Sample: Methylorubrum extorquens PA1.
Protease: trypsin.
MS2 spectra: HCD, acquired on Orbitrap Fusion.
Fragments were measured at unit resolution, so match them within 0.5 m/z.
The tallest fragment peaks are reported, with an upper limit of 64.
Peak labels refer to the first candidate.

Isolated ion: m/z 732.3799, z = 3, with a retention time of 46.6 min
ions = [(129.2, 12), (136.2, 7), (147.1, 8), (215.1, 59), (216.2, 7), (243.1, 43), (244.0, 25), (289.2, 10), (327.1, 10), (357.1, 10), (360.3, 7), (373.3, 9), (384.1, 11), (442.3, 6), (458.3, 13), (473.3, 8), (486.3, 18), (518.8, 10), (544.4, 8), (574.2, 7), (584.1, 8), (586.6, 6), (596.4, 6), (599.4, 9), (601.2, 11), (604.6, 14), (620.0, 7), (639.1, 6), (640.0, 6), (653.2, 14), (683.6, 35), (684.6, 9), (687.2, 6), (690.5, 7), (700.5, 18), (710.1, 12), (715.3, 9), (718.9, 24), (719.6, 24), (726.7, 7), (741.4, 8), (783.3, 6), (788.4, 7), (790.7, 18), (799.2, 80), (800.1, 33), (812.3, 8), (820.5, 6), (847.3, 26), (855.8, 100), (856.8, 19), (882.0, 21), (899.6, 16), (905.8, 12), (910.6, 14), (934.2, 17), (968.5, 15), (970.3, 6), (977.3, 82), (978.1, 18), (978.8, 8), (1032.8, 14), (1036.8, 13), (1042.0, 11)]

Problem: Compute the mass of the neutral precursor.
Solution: The m/z less the proton mass (1.00728), all multiplied by 3, is 2194.118 Da.

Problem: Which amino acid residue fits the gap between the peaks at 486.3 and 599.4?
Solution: Gap: 113.1 | Match: leucine or isoleucine (L/I) | Residue mass: 113.1

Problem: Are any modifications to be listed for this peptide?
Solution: Yes, it is modified: carbamidomethylation on C7.

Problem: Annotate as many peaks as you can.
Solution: y(1) +K = 147.1, y(3) +AA = 289.2, y(4) +A = 360.3, y(5) +L = 473.3, y(6) +A = 544.4, y(8) +GV = 700.5, y(10) +AQ = 899.6, y(11) 2+ +H = 518.8, y(13) 2+ +GN = 604.6, y(15) 2+ +SA = 683.6, y(16) 2+ +A = 718.9, y(17) 2+ +C[Carbamidomethyl] = 799.2, y(18) 2+ +I = 855.8, y(21) 2+ +SGV = 977.3, y(22) 2+ +E = 1042.0, b(2) +LE = 243.1, b(5) +SGV = 486.3, b(6) +I = 599.4, y(1)-H2O = 129.2, y(16)-H2O 2+ = 710.1, b(7)-H2O = 741.4, b(8)-H2O = 812.3, a(2) = 215.1, a(5) = 458.3, prec-H2O 3+ = 726.7

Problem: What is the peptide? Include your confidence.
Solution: {"LESGVIC[Carbamidomethyl]ASAGNHAQGVALAAAK": "99%"}

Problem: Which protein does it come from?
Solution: L-threonine dehydratase (ilvA, A0A2N9AQA7), residues 106 to 128.